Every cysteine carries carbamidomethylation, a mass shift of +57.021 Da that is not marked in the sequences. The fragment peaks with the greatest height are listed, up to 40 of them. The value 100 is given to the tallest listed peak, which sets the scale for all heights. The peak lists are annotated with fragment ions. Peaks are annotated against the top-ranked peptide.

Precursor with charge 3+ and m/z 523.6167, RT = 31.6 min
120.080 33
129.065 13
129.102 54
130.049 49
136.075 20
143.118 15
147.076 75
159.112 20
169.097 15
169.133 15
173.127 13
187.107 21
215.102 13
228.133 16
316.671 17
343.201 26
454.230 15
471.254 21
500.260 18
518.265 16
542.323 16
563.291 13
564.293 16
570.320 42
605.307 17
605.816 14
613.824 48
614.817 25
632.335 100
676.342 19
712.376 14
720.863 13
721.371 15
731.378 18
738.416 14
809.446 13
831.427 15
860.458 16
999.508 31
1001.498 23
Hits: unknown
Observed mass: 1567.828 Da

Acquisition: Biological source: Caenorhabditis elegans. The sample: material: embryos; treatment: heat stress (26 °C); extract: GFP-Trap immunoprecipitation. The enzyme used for digestion was trypsin. Instrument = Orbitrap Exploris 480; fragmentation = HCD.